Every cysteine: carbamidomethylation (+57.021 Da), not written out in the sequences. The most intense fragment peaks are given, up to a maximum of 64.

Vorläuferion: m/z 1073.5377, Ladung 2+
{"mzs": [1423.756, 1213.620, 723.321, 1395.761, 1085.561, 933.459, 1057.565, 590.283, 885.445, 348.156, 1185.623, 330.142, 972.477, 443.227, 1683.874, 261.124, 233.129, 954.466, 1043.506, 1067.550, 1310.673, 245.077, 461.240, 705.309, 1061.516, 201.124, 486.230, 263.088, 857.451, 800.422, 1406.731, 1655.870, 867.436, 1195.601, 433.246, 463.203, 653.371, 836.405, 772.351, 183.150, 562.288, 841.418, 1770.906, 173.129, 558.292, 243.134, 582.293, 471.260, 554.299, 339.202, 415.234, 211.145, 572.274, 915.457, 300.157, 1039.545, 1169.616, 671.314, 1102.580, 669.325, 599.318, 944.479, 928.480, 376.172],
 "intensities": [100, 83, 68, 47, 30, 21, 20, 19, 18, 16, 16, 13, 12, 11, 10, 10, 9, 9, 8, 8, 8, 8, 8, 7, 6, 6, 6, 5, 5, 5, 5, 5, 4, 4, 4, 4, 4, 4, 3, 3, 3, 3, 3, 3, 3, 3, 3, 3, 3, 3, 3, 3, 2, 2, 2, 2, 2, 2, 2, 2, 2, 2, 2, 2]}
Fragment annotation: 263.088 = y2 | 376.172 = y3 | 463.203 = y4 | 723.321 = y6 | 836.405 = y7 | 933.459 = y8 | 1061.516 = y9 | 486.230 = b4 | 671.314 = b6 | 885.445 = b8 | 972.477 = b9 | 1085.561 = b10 | 1213.620 = b11 | 1310.673 = b12 | 1423.756 = b13 | 1683.874 = b15 | 1770.906 = b16 | 245.077 = y2-18 | 705.309 = y6-18 | 1043.506 = y9-18 | 867.436 = b8-18 | 954.466 = b9-18 | 1067.550 = b10-18 | 1195.601 = b11-18 | 1406.731 = b13-17 | 857.451 = a8 | 944.479 = a9 | 1057.565 = a10 | 1185.623 = a11 | 1395.761 = a13 | 1655.870 = a15 | 173.129 = internal LS-28 | 183.150 = internal PL-28 | 201.124 = internal LS | 211.145 = internal PL | 233.129 = internal PY-28 | 243.134 = internal LE | 261.124 = internal PY | 339.202 = internal IQP | 348.156 = internal PYS | 461.240 = internal LPYS | 471.260 = internal PLPY | 558.292 = internal PLPYS | 590.283 = internal PYSLE
Ranking:
  VRDDANTLSIQPLPYSLED | firm
Formula: C93H148N24O34
Theoretical neutral mass: 2145.0590 Da
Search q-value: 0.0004
From protein: tRNA-modifying protein YgfZ (ygfZ, A0A7H8UE68)
Residues: 308-326

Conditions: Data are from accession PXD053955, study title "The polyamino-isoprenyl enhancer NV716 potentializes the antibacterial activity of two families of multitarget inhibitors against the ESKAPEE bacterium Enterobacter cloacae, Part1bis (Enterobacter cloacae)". Species: Enterobacter cloacae. Proteins were proteolysed with trypsin. The measurements were made on Q Exactive Plus. Processing: isotope clusters collapsed and converted to charge 1; other peaks left as measured.